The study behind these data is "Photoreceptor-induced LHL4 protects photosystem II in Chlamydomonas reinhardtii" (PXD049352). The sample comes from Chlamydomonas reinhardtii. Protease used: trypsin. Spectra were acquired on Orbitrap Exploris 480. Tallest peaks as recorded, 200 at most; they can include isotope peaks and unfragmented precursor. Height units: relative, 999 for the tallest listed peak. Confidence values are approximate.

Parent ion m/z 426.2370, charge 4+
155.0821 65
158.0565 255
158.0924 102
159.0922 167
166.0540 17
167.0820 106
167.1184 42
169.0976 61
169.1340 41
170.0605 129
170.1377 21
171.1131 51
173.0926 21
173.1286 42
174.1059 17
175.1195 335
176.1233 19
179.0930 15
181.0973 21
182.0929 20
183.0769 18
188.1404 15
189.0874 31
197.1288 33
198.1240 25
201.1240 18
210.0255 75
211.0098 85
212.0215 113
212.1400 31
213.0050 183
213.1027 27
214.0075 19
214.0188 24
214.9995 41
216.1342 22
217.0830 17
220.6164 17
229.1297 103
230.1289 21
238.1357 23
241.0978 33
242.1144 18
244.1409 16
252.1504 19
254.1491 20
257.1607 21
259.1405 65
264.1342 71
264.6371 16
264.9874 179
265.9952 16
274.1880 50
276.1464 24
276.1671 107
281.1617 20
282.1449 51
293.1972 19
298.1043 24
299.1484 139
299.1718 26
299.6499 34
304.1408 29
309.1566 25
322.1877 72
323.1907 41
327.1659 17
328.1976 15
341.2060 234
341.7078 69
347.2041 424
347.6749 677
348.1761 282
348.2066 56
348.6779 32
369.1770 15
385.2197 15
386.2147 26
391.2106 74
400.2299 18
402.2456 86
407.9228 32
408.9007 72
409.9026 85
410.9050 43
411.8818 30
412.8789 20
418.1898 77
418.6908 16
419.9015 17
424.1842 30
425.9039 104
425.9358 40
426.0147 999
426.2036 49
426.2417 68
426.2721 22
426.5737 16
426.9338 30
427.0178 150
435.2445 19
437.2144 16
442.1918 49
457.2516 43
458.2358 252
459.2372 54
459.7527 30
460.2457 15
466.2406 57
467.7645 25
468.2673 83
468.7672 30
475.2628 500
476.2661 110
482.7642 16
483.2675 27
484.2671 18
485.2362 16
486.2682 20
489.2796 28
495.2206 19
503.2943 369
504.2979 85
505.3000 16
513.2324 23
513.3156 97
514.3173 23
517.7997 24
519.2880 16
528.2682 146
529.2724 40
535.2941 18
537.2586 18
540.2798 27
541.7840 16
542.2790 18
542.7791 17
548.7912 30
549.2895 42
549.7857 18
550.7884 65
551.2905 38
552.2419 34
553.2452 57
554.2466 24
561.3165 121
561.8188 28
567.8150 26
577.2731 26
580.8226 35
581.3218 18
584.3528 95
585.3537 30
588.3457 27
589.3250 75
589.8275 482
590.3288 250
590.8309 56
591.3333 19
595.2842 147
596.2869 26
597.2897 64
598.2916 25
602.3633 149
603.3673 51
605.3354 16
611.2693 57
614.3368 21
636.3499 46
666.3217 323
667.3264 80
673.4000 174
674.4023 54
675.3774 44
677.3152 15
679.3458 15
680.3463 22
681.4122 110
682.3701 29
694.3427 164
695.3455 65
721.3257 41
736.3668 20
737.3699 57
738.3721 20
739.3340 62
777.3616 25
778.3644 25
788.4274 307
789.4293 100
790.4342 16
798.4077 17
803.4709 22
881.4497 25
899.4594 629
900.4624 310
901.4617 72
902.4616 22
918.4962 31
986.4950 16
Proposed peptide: EDAVTQVRKSIQATR
Certainty: 0.99
Calculated monoisotopic mass: 1700.9169 Da
Explained intensity: 24%
Cleavages seen: 7 of 14
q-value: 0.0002
From protein: Uncharacterized protein (CHLRE_10g452450v5, A0A2K3DB95)
Residues: 699-713
What each peak is:
y1-NH3: 158.0924
y3++: 174.1059
y1: 175.1195
y1 iso1: 176.1233
a2: 217.0830
y4-H2O++: 229.1297
y4++: 238.1357
y2-NH3: 259.1405
y2: 276.1671
b3-H2O: 298.1043
y3: 347.2041
y3 iso1: 348.2066
y7++: 402.2456
y4-H2O: 457.2516
y4-NH3: 458.2358
y4-NH3 iso1: 459.2372
y4: 475.2628
y4 iso1: 476.2661
b10-H2O++: 548.7912
b10-NH3++: 549.2895
y5: 588.3457
b11-H2O++: 605.3354
b11++: 614.3368
y6: 675.3774
y7: 803.4709
b8-H2O: 881.4497
b8: 899.4594
b8 iso1: 900.4624
b8 iso2: 901.4617
b8 iso3: 902.4616